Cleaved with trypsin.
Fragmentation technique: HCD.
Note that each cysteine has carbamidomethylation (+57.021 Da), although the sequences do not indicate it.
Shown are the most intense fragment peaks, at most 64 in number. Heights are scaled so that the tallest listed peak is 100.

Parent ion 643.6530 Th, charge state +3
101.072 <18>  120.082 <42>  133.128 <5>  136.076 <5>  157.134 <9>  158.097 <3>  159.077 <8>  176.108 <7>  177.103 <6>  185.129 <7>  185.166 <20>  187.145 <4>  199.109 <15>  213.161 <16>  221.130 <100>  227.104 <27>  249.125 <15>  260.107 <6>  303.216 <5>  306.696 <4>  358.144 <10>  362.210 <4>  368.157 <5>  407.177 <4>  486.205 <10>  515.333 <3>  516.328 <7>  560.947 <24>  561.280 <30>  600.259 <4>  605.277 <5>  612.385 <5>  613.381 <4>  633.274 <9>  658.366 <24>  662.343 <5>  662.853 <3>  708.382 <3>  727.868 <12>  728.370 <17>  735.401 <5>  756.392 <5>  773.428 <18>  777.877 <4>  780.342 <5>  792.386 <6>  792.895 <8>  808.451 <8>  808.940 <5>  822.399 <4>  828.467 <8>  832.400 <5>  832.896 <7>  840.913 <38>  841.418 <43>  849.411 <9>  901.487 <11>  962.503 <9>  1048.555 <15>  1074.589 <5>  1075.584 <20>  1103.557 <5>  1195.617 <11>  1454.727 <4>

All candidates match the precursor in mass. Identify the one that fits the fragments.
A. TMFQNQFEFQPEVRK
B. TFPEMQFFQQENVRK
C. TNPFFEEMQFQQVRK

Option B.

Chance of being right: 0.99
Peaks accounted for: 303.216 = y2 | 516.328 = y4 | 773.428 = y6 | 901.487 = y7 | 1048.555 = y8 | 1195.617 = y9 | 662.343 = y10(2+) | 1454.727 = y11 | 727.868 = y11(2+) | 792.386 = y12(2+) | 840.913 = y13(2+) | 560.947 = y13(3+) | 249.125 = b2 | 756.392 = y6-NH3 | 832.400 = y13-NH3(2+) | 221.130 = a2 | 358.144 = PEM internal | 407.177 = MQF internal | 486.205 = PEMQ internal | 633.274 = PEMQF internal | 780.342 = PEMQFF internal | 101.072 = imm Q | 120.082 = imm F | 561.280 = y13(3+) iso1 | 728.370 = y11(2+) iso1 | 832.896 = y13-NH3(2+) iso1 | 841.418 = y13(2+) iso1